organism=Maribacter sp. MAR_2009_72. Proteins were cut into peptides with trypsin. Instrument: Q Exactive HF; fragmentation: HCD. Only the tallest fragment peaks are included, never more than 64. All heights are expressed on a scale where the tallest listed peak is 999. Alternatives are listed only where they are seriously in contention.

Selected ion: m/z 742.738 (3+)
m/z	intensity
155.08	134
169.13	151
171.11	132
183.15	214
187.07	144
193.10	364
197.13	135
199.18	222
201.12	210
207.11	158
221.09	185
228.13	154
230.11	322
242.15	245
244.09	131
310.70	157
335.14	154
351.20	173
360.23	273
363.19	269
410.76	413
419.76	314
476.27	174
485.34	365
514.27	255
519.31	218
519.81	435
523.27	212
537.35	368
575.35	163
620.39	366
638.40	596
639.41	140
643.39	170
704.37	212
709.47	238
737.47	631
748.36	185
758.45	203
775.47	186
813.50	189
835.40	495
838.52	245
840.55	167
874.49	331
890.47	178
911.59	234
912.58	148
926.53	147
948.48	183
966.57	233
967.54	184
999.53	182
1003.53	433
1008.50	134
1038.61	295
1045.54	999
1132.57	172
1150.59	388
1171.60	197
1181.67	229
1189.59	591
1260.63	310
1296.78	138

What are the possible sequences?
RVPALTVTQAGSPLSSFYGFK
Posterior probability: 99%

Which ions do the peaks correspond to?
y3 = 351.20; y4 = 514.27; y6 = 748.36; y7 = 835.40; y8 = 948.48; y9 = 1045.54; y9(2+) = 523.27; y10 = 1132.57; y11 = 1189.59; y12 = 1260.63; b5 = 537.35; b6 = 638.40; b7 = 737.47; b8(2+) = 419.76; b9 = 966.57; b10(2+) = 519.31; b12 = 1181.67; b6-18 = 620.39; b6-18(2+) = 310.70; b7-18(2+) = 360.23; b8-18(2+) = 410.76; a7 = 709.47; int. VP-28 = 169.13; int. YG-28 = 193.10; int. VP = 197.13; int. TV = 201.12; int. YG = 221.09; int. TQ = 230.11

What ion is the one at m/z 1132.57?
m/z 1132.57 is assigned as y10, that is, the last 10 residues (SPLSSFYGFK), charge 1+.

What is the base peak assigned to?
The signal at m/z 1045.54 corresponds to y9, namely the last 9 residues (PLSSFYGFK), charge 1+.

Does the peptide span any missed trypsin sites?
1 in total, after R1.